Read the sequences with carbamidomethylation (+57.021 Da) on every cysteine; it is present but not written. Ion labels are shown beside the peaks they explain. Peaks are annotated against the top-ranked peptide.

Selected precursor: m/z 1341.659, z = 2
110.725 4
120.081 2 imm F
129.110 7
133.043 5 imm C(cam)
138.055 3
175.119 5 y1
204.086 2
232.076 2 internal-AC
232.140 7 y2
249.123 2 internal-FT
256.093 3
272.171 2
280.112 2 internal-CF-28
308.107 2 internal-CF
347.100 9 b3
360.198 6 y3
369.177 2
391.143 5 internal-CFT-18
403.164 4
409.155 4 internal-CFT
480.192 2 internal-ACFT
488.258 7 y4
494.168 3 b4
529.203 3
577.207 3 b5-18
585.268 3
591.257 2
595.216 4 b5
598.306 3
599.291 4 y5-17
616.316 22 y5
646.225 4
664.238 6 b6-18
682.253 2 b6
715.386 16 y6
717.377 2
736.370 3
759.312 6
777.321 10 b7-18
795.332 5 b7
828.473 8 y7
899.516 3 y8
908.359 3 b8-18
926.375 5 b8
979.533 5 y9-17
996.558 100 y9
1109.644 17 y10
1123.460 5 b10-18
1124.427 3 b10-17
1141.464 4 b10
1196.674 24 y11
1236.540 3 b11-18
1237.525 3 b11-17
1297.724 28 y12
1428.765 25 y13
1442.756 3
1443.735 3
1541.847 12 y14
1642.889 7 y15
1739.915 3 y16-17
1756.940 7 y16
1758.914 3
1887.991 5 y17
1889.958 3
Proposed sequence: DACFTSLMNTLMTSLPALVQQQGR - almost certain
Formula: C113H188N32O37S3
Calculated mass: 2681.2975 Da
From protein: Neurochondrin (NCDN, Q9UBB6)
Position in protein: 539-562
Measured neutral mass: 2681.303 Da
Residues whose order the peaks leave open: D1-C3

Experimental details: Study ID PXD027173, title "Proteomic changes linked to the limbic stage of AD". The sample analysed here came from Homo sapiens. Experimental condition: material: brain tissue, entorhinal cortex; clinical group: Alzheimer's disease (Braak stage III-IV); extract: NAS-d3 chemical acetylation, unenriched peptides (global proteome and acetylome). The sample was digested using trypsin. The instrument in this experiment was Q Exactive HF; ions were fragmented by HCD.